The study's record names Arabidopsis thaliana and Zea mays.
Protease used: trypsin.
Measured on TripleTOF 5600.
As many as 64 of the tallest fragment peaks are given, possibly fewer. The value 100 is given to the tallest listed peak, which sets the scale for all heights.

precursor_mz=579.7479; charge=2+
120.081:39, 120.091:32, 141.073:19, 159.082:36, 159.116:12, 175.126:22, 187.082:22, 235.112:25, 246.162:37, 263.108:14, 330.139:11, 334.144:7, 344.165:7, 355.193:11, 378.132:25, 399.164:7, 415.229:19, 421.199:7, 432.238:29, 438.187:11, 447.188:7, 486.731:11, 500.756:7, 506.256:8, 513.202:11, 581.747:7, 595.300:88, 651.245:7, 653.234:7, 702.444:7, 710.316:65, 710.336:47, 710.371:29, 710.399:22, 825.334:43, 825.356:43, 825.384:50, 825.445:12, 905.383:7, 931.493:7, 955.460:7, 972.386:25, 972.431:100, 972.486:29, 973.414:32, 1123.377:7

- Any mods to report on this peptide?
  No modifications to list.

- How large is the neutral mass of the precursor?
  The expression (m/z − 1.00728) × 2 evaluates to 1157.481 Da.

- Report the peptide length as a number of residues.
  It contains 9 residues.

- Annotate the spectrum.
  y1 +R (175.126), y2 +A (246.162), y3 +W (432.238), y4 +Y (595.300), y5 +D (710.316), y6 +D (825.356), y7 +F (972.431), y7++ (486.731), b3 +GEF (334.144), a2 (159.082), int(FD-CO) (235.112), int(FD) (263.108), int(FDD) (378.132), imm(F) (120.081)

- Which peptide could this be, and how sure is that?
  GEFDDYWAR, 99%

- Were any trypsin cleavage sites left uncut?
  It has none.

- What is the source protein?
  Uncharacterized protein (LOC100278800, A0A1D6L8S5, Zea mays), residues 80 to 88 (not unique: other genes encoding it, 4).

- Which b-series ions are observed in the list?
  b3.